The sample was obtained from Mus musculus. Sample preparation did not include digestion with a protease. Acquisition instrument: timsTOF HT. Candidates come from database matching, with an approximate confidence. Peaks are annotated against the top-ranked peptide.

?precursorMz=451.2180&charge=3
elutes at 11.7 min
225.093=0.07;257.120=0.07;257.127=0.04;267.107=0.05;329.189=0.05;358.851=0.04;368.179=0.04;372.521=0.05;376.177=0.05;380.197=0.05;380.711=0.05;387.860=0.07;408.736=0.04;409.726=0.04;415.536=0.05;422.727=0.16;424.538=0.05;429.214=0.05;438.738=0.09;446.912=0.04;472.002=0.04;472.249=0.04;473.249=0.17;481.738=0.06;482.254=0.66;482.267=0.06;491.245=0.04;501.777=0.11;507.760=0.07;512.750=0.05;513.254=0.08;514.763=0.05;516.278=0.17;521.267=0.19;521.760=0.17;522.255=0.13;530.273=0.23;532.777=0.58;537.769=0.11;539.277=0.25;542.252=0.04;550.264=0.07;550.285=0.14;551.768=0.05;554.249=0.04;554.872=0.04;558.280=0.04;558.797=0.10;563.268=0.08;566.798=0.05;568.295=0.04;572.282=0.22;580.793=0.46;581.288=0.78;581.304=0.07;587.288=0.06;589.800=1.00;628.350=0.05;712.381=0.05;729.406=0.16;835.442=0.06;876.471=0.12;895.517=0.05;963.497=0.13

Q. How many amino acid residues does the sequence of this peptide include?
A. Number of residues: 11.

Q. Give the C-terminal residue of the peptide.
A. That is threonine (T).

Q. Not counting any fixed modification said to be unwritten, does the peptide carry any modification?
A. Yes. What should be reported: acetylation on the N-terminus.

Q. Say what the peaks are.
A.
* 257.127 = y2
* 472.249 = y4
* 628.350 = y5
* 729.406 = y6
* 876.471 = y7
* 438.738 = y7^2
* 963.497 = y8
* 482.254 = y8^2
* 532.777 = y9^2
* 589.800 = y10^2
* 712.381 = y6-NH3
* 473.249 = y8-H2O^2
* 580.793 = y10-H2O^2
* 581.288 = y10-NH3^2

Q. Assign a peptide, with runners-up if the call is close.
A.
  [Acetyl]-MNTSFTRKSHT (0.99)

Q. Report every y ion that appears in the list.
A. y2, y4, y5, y6, y7, y8, y9 and y10.